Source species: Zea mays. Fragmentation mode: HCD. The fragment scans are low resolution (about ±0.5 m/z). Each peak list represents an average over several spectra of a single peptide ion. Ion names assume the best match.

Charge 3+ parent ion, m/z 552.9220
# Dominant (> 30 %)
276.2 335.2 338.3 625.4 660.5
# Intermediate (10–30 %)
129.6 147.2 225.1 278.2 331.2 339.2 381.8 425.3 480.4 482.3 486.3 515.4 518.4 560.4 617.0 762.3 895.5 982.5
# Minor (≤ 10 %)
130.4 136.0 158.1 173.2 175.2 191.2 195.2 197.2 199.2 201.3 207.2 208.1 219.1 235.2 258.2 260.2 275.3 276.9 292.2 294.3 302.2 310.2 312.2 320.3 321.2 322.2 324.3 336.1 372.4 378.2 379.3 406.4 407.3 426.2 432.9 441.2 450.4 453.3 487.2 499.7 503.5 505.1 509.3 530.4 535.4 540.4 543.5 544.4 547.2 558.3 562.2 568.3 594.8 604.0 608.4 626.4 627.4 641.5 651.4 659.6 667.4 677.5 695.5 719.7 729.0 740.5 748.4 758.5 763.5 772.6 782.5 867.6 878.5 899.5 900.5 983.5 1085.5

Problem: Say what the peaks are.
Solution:
a2 173.2
y1 175.2
b2 201.3
y2 or b3 338.3
y6^2 381.8
b4-18 407.3
b4 425.3
b4 isotope 426.2
y7^2 450.4
y3 453.3
y12^3 486.3
y13^3 515.4
y4 568.3
y10^2 617.0
y5 625.4
y5 isotope 626.4
b12-18^2 or y11-18^2 651.4
y11^2 or b12^2 660.5
y12^2 729.0
b7-18 740.5
b7 758.5
y6 762.3
y6 isotope 763.5
y13^2 772.6
b8 895.5
y7 899.5
y7 isotope 900.5
y9 1085.5

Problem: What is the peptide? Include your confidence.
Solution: ISHSFSVHHGDDYR, 99%

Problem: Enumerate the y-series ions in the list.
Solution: y1, y3, y4, y5, y6, y7, y9, y10, y12 and y13.

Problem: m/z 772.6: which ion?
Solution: The peak at m/z 772.6 is y13^2: the last 13 residues (SHSFSVHHGDDYR), charge 2+.